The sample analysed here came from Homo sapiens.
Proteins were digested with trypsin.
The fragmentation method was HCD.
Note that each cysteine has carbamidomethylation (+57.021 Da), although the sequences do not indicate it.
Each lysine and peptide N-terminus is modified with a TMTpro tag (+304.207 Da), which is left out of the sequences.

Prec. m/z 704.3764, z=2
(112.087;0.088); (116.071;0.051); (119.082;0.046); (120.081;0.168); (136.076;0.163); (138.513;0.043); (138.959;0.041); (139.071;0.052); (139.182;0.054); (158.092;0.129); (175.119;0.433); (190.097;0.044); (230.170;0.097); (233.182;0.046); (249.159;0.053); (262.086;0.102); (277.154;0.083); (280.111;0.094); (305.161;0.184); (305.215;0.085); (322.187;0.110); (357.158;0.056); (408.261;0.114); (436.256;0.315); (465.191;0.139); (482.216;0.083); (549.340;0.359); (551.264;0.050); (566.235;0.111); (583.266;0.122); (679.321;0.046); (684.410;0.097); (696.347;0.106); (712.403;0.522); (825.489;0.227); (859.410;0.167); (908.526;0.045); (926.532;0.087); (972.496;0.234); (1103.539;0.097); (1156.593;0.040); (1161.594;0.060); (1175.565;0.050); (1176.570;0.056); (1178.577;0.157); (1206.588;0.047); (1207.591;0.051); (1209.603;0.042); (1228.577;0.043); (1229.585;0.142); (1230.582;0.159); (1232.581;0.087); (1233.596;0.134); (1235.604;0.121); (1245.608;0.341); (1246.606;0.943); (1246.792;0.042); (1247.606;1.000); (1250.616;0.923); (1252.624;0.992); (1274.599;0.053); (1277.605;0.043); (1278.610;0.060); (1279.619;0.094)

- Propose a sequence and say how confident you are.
  MLYITCFR
Reliability: secure, 99%
Alternatives: nothing close

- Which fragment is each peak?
  112.087: imm R-NH3, 120.081: imm F, 136.076: imm Y, 158.092: y1-NH3, 175.119: y1, 305.161: y2-NH3, 305.215: intact tag, 322.187: y2, 408.261: a1, 436.256: b1, 465.191: y3-NH3, 482.216: y3, 549.340: b2, 566.235: y4-NH3, 583.266: y4, 679.321: y5-NH3, 684.410: a3, 696.347: y5, 712.403: b3, 825.489: b4, 859.410: y6, 908.526: b5-H2O, 926.532: b5, 972.496: y7

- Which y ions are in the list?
  y1, y2, y3, y4, y5, y6 and y7.

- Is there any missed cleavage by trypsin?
  The peptide contains none.